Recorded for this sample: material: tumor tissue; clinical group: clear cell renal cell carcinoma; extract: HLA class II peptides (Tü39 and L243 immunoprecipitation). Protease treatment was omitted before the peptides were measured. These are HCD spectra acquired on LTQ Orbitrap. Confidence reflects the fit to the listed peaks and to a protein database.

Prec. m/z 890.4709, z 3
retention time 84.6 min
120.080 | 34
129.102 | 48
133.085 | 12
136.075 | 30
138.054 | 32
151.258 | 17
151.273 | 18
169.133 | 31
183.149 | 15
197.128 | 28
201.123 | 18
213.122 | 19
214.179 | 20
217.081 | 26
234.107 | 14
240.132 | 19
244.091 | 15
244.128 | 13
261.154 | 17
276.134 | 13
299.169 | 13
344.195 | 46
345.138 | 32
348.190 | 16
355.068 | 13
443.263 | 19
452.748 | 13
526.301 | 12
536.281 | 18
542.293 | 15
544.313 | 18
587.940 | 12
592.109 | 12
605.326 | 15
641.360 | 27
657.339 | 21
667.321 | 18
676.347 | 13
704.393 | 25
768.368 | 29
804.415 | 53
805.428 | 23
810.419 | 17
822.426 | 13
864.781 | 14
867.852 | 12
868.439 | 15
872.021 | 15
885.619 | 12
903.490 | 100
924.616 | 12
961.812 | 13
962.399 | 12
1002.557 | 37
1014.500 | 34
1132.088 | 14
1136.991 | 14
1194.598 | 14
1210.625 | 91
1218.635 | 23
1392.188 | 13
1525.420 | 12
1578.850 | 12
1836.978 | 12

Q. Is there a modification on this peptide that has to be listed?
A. No modification to report.

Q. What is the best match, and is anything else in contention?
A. AQVKDVYVVTDQIPVFVTMFQKN - very high, 99%

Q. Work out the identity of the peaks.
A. 903.490 = b8+, 1210.625 = y10+, 804.415 = b7+, 344.195 = int PVF, 1002.557 = b9+, 120.080 = imm(F), 1014.500 = y8+, 345.138 = int TDQ, 169.133 = int PV-CO, 136.075 = imm(Y), 768.368 = y6+, 197.128 = int PV, 641.360 = b6+, 217.081 = int TD, 1218.635 = b11+, 443.263 = int PVFV, 544.313 = int PVFVT, 536.281 = y4+, 667.321 = y5+, 201.123 = int VT, 261.154 = y2+, 348.190 = int FVT, 542.293 = b5+, 244.091 = int DQ, 1132.088 = b20-H2O++, 276.134 = int FQ, 299.169 = b3+, 244.128 = y2-NH3+

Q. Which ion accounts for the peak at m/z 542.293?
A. m/z 542.293: b5+, the first 5 residues (AQVKD), charge 1+.

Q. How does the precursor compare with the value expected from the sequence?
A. The theoretical m/z is 890.4718, which gives an error of -1.0 ppm.

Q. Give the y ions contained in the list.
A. y2, y4, y5, y6, y8 and y10.